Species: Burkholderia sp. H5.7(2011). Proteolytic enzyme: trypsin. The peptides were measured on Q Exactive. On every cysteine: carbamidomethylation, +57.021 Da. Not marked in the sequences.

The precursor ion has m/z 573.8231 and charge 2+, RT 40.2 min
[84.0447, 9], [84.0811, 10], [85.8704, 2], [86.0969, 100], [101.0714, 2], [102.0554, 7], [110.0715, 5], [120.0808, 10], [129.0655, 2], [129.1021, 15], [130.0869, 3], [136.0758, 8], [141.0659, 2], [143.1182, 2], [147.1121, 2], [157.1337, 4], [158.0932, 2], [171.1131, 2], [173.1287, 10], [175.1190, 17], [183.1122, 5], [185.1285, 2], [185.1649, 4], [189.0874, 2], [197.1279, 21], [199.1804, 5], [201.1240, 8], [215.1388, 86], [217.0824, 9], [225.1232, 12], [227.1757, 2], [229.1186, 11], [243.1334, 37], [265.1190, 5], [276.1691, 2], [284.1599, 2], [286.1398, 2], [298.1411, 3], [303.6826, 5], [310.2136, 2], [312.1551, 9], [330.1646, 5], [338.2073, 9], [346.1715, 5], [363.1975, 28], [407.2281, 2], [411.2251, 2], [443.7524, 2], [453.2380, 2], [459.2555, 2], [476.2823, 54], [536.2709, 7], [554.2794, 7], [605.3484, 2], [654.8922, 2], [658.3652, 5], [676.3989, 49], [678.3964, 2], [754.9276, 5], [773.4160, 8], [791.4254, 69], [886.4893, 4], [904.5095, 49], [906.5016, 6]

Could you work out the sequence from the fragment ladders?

Precursor m/z 573.8231 at 2+ works out to 1145.632 Da neutral mass.

y series, C-terminal residue first, counted from water plus a proton (19.018):
y1 175.1190: +156.1012 = R
y2 276.1691: +101.0501 = T
y3 363.1975: +87.0284 = S
y4 476.2823: +113.0848 = L/I
y6 676.3989: +200.1166 = a gap that may be L/I + S, or T + V (this step gives no order)
y7 791.4254: +115.0265 = D
y8 904.5095: +113.0841 = L/I
Delta mass, final y ion to intact peptide (MH+): 242.13 = a gap that may be E + L/I, or K + N (this step gives no order)

Partial sequence: [242.13 Da]LD[200.1166 Da]LSTR. Read L as L or I.

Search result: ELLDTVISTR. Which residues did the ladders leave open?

EL weighs 242.127, for the gap of 242.13.
TV weighs 200.116, for the gap of 200.1166.
Whole peptide: calculated 1145.629 Da, measured 1145.632.

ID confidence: confident
Fragment ions:
175.12	y_1 +R
276.17	y_2 +T
363.20	y_3 +S
476.28	y_4 +I
676.40	y_6 +TV
791.43	y_7 +D
904.51	y_8 +L
243.13	b_2 +EL
158.09	y_1-NH3
346.17	y_3-NH3
459.26	y_4-NH3
773.42	y_7-H2O
443.75	y_8-H2O^2+
225.12	b_2-H2O
338.21	b_3-H2O
453.24	b_4-H2O
554.28	b_5-H2O
102.06	a_1
215.14	a_2
173.13	int(TV-CO)
183.11	int(TV-H2O)
189.09	int(ST)
199.18	int(LL-CO)
201.12	int(TV)
217.08	int(DT)
227.18	int(LL)
229.12	int(LD)
312.16	int(LDT-H2O)
330.16	int(LDT)
84.04	E-H2O immonium
86.10	L/I immonium